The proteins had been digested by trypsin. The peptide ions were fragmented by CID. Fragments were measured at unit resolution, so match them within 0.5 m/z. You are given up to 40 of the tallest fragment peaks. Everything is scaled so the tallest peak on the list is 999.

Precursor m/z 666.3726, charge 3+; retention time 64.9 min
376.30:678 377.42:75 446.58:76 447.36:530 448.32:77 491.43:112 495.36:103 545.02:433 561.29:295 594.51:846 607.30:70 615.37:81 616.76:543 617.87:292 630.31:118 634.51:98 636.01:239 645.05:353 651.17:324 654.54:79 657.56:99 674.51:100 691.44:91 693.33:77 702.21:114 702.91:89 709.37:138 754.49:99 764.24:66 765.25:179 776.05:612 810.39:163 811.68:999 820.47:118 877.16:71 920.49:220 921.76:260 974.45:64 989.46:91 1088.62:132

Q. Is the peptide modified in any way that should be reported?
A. Yes, the following: a TMT 6/10/11-plex tag on the N-terminus and a TMT 6/10/11-plex tag on K14.

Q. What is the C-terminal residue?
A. Lysine, i.e. K.

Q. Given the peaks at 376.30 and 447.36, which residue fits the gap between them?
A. Peak-to-peak difference 71.06; matches alanine (A), residue mass 71.04.

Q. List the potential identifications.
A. [TMT6plex]-SLAEPDFVVTDFAK[TMT6plex]
Confidence in the match: secure, 99%

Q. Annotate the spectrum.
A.
m/z 811.68: b13^2
m/z 594.51: y3 or b9^2
m/z 376.30: y1
m/z 776.05: b12^2
m/z 447.36: y2
m/z 545.02: b8^2
m/z 645.05: b10^2
m/z 636.01: y9^2 or b10-H2O^2
m/z 810.39: y5
m/z 709.37: y4
m/z 1088.62: b8
m/z 630.31: b4
m/z 702.21: b11^2
m/z 495.36: b7^2
m/z 691.44: y4-H2O
m/z 989.46: b7
m/z 448.32: y2 iso1
m/z 693.33: b11-H2O^2
m/z 377.42: y1 iso1

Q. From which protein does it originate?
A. Ubiquitin-like modifier-activating enzyme 1 (UBA1, P22314), residues 309 to 322.

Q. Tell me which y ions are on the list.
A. y1, y2, y4 and y5.